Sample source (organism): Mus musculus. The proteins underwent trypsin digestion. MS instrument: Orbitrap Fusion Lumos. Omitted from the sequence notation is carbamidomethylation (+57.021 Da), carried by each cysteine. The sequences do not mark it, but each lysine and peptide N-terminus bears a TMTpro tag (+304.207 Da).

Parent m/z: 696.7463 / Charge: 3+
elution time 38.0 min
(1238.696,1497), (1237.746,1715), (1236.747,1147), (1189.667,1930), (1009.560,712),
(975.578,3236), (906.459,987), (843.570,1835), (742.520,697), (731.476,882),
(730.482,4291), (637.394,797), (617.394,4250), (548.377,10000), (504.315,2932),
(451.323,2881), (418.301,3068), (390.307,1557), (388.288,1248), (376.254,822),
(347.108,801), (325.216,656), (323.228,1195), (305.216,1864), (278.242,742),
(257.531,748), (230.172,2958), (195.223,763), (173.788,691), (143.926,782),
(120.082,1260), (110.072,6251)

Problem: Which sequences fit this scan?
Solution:
#1 AQILICGEITHPK (99%)

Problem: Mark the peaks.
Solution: 110.072 imm(H); 305.216 intact tag; 376.254 b1; 451.323 y1; 504.315 b2; 548.377 y2; 617.394 b3; 730.482 b4; 843.570 b5; 1189.667 b8

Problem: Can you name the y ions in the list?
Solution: y1 and y2.

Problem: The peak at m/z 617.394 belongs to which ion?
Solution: The peak at m/z 617.394 belongs to b3, i.e. the first 3 residues (AQI), charge 1+.

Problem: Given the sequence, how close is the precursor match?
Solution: That is an error of +5.4 ppm, since the calculated m/z is 696.7426.

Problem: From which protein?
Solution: SPATS2-like protein (Spats2l, Q91WJ7), residues 346 to 358.